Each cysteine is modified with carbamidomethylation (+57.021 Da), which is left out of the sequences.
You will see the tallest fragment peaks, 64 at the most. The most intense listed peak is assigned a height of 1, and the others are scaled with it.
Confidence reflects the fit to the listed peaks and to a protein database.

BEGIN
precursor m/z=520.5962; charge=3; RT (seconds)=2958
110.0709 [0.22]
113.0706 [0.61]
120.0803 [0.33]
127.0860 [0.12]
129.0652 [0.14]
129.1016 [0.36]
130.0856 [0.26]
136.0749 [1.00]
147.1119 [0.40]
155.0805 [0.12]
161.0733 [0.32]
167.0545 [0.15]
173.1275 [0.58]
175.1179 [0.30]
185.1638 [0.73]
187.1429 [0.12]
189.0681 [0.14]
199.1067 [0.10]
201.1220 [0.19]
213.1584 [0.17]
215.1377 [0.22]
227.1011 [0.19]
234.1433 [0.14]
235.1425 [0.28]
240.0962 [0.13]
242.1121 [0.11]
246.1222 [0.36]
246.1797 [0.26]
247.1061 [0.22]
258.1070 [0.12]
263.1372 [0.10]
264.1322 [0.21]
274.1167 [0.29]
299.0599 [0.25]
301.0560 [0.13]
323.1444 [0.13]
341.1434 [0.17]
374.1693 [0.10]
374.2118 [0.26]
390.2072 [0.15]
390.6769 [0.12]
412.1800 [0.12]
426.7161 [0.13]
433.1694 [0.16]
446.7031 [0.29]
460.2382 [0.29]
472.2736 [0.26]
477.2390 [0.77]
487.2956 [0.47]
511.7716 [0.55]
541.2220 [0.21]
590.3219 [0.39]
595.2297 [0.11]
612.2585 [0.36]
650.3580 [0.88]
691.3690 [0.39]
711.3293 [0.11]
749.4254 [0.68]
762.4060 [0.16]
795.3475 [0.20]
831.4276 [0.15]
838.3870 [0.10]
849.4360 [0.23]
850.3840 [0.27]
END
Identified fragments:
175.1179,y(1)
390.2072,y(3)
477.2390,y(4)
590.3219,y(5)
691.3690,y(6)
762.4060,y(7)
849.4360,y(8)
227.1011,b(2)
341.1434,b(3)
412.1800,b(4)
541.2220,b(5)
612.2585,b(6)
711.3293,b(7)
831.4276,y(8)-H2O
595.2297,b(6)-NH3
199.1067,a(2)
Call: PENAEAVSATLSTNR
Confidence: very likely, 90%
Molecular formula: C63H106N20O26; Calculated monoisotopic mass: 1558.7587 Da; Mass error: +5.2 ppm; Bonds covered: 12 of 14; Protein match: Bryoporin-like (LOC115574957, A0A671XS76); Taxon: Sparus aurata; Neutral mass: 1558.767 Da; Stretches of unproven order: P1-E2, T13-N14
Probable co-eluting peptide: QYVYLQAR, charge 2, m/z 520.78; its peaks: y(3) 374.2118, y(4) 487.2956, y(5) 650.3580, y(6) 749.4254

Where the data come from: The analysed material came from Sparus aurata. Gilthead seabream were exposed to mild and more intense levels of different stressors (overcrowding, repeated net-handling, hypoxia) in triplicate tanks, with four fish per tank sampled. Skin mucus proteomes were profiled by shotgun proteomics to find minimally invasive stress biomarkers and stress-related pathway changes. Sample conditions: material: skin mucus; treatment: hypoxia. Enzyme used for proteolysis: trypsin. Analysis was carried out on Q Exactive.